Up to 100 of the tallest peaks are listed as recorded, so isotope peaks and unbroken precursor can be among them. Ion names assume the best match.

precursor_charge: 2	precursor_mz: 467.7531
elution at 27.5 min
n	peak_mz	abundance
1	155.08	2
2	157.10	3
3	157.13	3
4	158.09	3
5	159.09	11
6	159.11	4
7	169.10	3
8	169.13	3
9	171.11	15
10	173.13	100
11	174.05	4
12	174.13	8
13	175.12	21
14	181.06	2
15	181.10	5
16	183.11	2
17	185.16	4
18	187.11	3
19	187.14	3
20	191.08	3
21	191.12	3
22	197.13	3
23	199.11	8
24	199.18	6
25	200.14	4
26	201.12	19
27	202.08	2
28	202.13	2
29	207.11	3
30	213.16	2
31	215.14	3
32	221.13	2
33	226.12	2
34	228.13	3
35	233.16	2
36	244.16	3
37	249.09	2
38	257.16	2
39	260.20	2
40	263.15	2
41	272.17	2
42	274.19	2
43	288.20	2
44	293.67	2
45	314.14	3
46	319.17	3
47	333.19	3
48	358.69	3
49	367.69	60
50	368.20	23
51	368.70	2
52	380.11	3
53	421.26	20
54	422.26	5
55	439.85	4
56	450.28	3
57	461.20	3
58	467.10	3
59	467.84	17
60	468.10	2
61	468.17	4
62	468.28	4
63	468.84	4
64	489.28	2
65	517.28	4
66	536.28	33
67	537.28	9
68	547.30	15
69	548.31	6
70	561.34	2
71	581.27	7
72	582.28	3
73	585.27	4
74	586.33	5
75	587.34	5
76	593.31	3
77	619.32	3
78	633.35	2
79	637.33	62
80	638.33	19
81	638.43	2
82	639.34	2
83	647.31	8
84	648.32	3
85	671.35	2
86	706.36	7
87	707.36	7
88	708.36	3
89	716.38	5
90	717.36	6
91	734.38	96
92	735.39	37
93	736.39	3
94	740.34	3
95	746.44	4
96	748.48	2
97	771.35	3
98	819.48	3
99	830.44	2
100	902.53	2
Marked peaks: 175.12 [y(1)], 274.19 [y(2)], 421.26 [y(3)], 536.28 [y(4)], 637.33 [y(5)], 734.38 [y(6)], 367.69 [y(6)(2+)], 201.12 [b(2)], 158.09 [y(1)-NH3], 257.16 [y(2)-NH3], 619.32 [y(5)-H2O], 358.69 [y(6)-H2O(2+)], 830.44 [y(7)-NH3], 183.11 [b(2)-H2O], 173.13 [a(2)], 171.11 [PT-CO internal], 181.10 [PT-H2O internal], 199.11 [PT internal], 314.14 [PTD internal], 461.20 [PTDF internal], 174.13 [a(2) isotope], 202.13 [b(2) isotope], 368.20 [y(6)(2+) isotope], 368.70 [y(6)(2+) 2nd isotope], 422.26 [y(3) isotope], 537.28 [y(4) isotope], 638.33 [y(5) isotope], 639.34 [y(5) 2nd isotope], 735.39 [y(6) isotope], 736.39 [y(6) 2nd isotope]
Putative IDs:
- SLPTDFVR (0.99)
Modified residues: none | Precursor mass error: -0.4 ppm | Bonds covered: 6 of 7 | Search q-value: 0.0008 | Precursor neutral mass: 933.492 Da | Stretches of unproven order: S1-L2

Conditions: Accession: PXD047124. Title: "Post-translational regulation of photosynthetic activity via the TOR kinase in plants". The sample analysed here came from Nicotiana benthamiana. Conditions of this sample: material: leaf; treatment: biotin labelling; time: 30 min; extract: streptavidin enrichment of biotinylated proteins. The peptides result from digestion with trypsin. The instrument was Q Exactive, and the fragmentation method was HCD.